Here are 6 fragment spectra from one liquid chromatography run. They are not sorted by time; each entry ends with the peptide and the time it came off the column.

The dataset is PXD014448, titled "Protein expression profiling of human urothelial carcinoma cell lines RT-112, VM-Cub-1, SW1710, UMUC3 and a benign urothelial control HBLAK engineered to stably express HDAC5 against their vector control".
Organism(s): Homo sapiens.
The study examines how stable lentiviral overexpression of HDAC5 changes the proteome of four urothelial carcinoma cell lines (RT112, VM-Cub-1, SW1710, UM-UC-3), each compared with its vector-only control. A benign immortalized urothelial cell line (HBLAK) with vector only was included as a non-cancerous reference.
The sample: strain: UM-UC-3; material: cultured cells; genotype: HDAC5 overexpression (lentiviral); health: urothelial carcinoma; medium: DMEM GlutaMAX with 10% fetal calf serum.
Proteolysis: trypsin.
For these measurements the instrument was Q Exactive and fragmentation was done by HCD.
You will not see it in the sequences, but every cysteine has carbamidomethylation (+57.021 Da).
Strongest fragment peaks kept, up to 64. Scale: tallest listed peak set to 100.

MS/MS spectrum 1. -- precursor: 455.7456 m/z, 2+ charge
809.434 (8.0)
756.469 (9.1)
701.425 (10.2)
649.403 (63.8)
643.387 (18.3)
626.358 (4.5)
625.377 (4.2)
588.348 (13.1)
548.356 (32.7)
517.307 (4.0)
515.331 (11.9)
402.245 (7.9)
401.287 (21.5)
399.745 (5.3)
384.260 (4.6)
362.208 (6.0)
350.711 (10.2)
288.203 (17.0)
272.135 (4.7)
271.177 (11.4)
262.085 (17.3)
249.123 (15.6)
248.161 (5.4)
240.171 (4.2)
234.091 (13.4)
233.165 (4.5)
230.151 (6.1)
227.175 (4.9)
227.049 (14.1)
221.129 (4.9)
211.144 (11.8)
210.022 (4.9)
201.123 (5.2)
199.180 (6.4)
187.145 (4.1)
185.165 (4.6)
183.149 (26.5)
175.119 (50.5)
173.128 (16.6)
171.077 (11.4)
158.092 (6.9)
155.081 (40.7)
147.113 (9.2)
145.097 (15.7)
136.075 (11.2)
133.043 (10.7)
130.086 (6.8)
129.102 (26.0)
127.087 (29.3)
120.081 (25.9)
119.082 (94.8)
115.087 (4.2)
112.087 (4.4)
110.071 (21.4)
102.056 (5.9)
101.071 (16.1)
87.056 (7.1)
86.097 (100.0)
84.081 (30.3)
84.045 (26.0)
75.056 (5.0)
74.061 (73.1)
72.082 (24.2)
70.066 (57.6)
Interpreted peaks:
| m/z | ion |
|---|---|
| 175.119 | y(1) +R |
| 288.203 | y(2) +L |
| 401.287 | y(3) +I |
| 548.356 | y(4) +F |
| 649.403 | y(5) +T |
| 809.434 | y(6) +C |
| 262.085 | b(2) +TC |
| 158.092 | y(1)-NH3 |
| 271.177 | y(2)-NH3 |
| 384.260 | y(3)-NH3 |
| 74.061 | a(1) |
| 234.091 | a(2) |
| 362.208 | int. TFI |
| 86.097 | Imm-L/I |
| 112.087 | Imm-R-NH3 |
| 120.081 | Imm-F |
| 133.043 | Imm-C(cam) |
Candidates:
  TCTFILR 0.99
RT: 30.2 min

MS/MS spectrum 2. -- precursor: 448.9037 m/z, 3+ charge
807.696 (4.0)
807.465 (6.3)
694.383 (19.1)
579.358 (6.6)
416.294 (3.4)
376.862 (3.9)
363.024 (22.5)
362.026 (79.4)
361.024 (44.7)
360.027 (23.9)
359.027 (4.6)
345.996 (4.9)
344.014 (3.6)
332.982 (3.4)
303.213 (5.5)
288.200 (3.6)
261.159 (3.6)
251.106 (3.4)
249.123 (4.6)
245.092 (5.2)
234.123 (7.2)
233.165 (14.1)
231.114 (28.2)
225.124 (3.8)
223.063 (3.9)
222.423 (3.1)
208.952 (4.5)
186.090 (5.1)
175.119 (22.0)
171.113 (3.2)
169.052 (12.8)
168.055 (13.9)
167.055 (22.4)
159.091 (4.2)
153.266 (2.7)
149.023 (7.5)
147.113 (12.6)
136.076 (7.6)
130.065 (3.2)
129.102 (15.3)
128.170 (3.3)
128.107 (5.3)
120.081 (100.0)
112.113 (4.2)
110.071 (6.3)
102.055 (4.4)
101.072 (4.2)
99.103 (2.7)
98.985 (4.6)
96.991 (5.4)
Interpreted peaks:
| m/z | ion |
|---|---|
| 175.119 | y(1) +R |
| 303.213 | y(2) +K |
| 416.294 | y(3) +L |
| 579.358 | y(4) +Y |
| 694.383 | y(5) +D |
| 807.465 | y(6) +L |
| 102.055 | a(1) |
| 249.123 | a(2) |
| 120.081 | Imm-F |
| 136.076 | Imm-Y |
Candidates:
  EFNFLDYLKR 0.99
RT: 87.4 min

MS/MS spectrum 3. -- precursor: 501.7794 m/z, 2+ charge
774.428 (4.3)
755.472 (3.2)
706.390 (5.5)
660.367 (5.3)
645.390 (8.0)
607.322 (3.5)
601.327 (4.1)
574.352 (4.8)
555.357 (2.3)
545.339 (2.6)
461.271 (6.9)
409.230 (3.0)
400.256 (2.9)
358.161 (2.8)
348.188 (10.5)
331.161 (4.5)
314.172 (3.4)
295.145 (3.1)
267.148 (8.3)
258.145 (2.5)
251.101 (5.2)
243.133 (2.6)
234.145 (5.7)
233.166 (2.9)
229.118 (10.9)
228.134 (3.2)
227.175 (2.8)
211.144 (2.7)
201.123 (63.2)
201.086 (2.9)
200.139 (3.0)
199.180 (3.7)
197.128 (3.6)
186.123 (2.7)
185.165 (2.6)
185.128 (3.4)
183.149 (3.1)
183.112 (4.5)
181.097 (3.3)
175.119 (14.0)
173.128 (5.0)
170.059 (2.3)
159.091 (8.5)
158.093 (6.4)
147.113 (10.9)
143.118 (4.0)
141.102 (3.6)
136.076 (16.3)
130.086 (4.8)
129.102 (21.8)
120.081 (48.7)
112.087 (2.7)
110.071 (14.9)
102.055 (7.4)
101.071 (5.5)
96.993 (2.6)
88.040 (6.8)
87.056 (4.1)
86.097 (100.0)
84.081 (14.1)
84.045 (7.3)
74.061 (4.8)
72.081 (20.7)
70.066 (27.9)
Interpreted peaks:
| m/z | ion |
|---|---|
| 147.113 | y(1) +K |
| 234.145 | y(2) +S |
| 348.188 | y(3) +N |
| 461.271 | y(4) +L |
| 574.352 | y(5) +L |
| 645.390 | y(6) +A |
| 774.428 | y(7) +E |
| 229.118 | b(2) +DL |
| 358.161 | b(3) +E |
| 129.102 | y(1)-H2O |
| 130.086 | y(1)-NH3 |
| 331.161 | y(3)-NH3 |
| 88.040 | a(1) |
| 201.123 | a(2) |
| 185.128 | int. AL |
| 199.180 | int. LL-CO |
| 200.139 | int. LN-CO |
| 201.086 | int. EA |
| 227.175 | int. LL |
| 228.134 | int. LN |
| 243.133 | int. LE |
| 314.172 | int. LEA |
| 84.045 | Imm-E-H2O |
| 84.081 | Imm-K-NH3 |
| 86.097 | Imm-L/I |
| 87.056 | Imm-N |
| 102.055 | Imm-E |
Candidates:
  DLEALLNSK 0.99
RT: 60.2 min

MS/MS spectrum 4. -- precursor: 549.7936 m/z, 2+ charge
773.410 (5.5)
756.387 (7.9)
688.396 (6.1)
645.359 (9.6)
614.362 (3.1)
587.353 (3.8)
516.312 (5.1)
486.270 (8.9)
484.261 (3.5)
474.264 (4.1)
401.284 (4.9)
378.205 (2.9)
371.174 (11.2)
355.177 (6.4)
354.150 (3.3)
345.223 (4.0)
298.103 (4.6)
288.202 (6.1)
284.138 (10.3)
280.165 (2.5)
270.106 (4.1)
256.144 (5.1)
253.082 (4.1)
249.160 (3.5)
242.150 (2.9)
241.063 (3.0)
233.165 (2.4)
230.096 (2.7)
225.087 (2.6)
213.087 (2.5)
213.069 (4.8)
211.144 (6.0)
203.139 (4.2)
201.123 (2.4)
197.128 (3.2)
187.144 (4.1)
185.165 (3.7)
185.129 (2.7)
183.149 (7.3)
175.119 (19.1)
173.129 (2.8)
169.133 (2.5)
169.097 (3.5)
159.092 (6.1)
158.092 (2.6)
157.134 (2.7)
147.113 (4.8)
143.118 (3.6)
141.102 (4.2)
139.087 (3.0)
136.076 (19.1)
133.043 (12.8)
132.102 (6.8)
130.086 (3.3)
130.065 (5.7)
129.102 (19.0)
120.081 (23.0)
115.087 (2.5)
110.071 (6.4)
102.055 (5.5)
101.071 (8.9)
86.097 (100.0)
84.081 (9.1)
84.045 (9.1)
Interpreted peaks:
| m/z | ion |
|---|---|
| 175.119 | y(1) +R |
| 288.202 | y(2) +L |
| 401.284 | y(3) +L |
| 516.312 | y(4) +D |
| 645.359 | y(5) +E |
| 773.410 | y(6) +Q |
| 213.087 | b(2) +(-17.03)-QT |
| 158.092 | y(1)-NH3 |
| 756.387 | y(6)-NH3 |
| 378.205 | y(6)-H2O++ |
| 84.045 | a(1) |
| 86.097 | Imm-L/I |
| 101.071 | Imm-Q |
| 102.055 | Imm-E |
Candidates:
  (-17.03)-QTLQEDLLR 0.99
RT: 75.3 min

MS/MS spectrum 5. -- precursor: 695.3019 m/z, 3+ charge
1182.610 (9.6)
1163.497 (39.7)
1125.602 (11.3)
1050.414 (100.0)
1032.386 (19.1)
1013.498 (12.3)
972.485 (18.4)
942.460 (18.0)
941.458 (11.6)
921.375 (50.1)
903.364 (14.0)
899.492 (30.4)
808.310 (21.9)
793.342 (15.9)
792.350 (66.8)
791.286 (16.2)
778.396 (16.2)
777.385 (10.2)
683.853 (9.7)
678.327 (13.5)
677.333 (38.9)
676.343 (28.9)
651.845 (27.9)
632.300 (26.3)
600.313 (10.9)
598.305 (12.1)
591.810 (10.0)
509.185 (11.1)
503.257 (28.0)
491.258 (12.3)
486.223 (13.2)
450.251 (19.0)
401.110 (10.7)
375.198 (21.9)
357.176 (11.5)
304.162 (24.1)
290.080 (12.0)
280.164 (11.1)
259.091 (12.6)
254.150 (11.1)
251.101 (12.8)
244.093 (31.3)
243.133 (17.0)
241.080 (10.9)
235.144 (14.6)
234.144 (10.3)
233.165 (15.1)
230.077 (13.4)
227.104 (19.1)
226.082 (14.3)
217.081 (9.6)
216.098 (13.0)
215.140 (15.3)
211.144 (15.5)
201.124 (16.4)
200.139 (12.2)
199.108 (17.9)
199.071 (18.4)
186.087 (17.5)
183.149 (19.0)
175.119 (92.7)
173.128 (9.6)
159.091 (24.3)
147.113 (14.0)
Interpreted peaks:
| m/z | ion |
|---|---|
| 175.119 | y(1) +R |
| 304.162 | y(2) +E |
| 375.198 | y(3) +A |
| 503.257 | y(4) +Q |
| 632.300 | y(5) +E |
| 921.375 | y(7) +EC |
| 1050.414 | y(8) +E |
| 1163.497 | y(9) +I |
| 251.101 | b(2) +YS |
| 509.185 | b(4) +EE |
| 808.310 | b(7) +ANN |
| 903.364 | y(7)-H2O |
| 791.286 | b(7)-NH3 |
Candidates:
  YSEEANNLIEECEQAER 0.99
RT: 39.3 min

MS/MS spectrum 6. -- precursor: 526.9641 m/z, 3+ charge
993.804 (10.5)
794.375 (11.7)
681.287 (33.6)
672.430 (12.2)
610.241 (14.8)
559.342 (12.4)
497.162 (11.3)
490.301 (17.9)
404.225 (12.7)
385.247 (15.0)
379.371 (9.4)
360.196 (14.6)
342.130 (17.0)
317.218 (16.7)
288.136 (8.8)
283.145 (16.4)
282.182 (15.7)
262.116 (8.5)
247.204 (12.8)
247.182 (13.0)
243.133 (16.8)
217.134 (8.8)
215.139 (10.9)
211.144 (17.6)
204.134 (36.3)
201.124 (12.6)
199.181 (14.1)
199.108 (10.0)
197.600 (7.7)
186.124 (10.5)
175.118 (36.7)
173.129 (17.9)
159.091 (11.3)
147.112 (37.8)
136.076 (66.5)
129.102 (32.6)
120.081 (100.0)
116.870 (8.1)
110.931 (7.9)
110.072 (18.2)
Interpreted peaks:
| m/z | ion |
|---|---|
| 147.112 | y(1) +K |
| 204.134 | y(2) +G |
| 317.218 | y(3) +L |
| 559.342 | y(5) +EL |
| 672.430 | y(6) +I |
| 497.162 | b(4) |
| 610.241 | b(5) +I |
| 681.287 | b(6) +A |
| 794.375 | b(7) +L |
| 129.102 | y(1)-H2O |
| 186.124 | y(2)-H2O |
| 110.072 | Imm-H |
Candidates:
  DEDHIALIIELLGK 0.99
RT: 114.7 min